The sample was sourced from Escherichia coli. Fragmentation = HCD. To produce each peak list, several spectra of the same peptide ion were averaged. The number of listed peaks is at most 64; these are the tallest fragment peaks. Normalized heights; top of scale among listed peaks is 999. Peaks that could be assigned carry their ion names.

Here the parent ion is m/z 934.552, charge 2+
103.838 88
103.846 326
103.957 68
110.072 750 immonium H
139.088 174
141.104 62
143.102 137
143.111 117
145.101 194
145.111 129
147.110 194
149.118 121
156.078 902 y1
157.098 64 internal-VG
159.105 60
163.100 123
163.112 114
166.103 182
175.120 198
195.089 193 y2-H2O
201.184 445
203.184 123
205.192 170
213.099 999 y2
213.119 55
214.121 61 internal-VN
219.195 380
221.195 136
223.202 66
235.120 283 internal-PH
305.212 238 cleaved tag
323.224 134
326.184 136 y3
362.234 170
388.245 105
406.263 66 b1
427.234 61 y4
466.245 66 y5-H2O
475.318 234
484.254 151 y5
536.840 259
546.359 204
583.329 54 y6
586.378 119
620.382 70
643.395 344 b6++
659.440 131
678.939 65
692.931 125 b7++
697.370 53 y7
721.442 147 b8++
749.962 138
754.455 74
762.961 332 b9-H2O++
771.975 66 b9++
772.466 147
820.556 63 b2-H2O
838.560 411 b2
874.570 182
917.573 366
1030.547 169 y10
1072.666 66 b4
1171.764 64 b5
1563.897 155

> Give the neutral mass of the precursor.
1867.089 Da, found by subtracting 1.00728 from the m/z and multiplying the difference by 2.

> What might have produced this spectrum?
(+304.21)-TK(+304.21)PHVNVGTIGH (prob. 0.99)

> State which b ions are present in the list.
b1, b2, b4, b5, b6, b7, b8 and b9.